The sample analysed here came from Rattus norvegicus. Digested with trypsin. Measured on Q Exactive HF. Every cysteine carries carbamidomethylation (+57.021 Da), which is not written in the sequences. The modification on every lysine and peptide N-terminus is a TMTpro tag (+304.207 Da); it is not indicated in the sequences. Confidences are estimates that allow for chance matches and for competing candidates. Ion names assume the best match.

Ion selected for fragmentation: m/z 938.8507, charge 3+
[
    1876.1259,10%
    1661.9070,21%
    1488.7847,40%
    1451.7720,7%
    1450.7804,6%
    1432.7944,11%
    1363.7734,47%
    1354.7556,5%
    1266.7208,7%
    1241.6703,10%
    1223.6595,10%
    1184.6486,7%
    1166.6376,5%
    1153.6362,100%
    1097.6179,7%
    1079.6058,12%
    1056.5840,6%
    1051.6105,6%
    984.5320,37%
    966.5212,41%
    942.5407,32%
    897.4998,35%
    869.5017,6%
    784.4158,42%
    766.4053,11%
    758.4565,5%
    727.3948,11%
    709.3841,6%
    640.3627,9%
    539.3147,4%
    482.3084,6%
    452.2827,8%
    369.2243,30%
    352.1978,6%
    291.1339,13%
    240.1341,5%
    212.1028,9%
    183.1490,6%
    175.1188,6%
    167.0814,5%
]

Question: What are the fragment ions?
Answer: [(175.1188, "y1"), (212.1028, "PN internal"), (352.1978, "y3-NH3"), (369.2243, "y3"), (452.2827, "b1"), (482.3084, "y4"), (539.3147, "b2"), (640.3627, "b3"), (709.3841, "b4-H2O"), (727.3948, "b4"), (758.4565, "y6"), (766.4053, "b5-H2O"), (784.4158, "b5"), (869.5017, "a6"), (897.4998, "b6"), (942.5407, "y8"), (966.5212, "b7-H2O"), (984.5320, "b7"), (1056.5840, "y9"), (1079.6058, "b8-H2O"), (1097.6179, "b8"), (1153.6362, "y10"), (1166.6376, "b9-H2O"), (1184.6486, "b9"), (1223.6595, "b10-H2O"), (1241.6703, "b10"), (1266.7208, "y11"), (1354.7556, "b11"), (1363.7734, "y12"), (1451.7720, "b12"), (1661.9070, "b14")]

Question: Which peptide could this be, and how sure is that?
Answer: FSTSGLSISGLN(-nh3)PLPNPSYLLPPR, good

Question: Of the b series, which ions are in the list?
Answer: b1, b2, b3, b4, b5, b6, b7, b8, b9, b10, b11, b12 and b14.

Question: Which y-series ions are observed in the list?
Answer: y1, y3, y4, y6, y8, y9, y10, y11 and y12.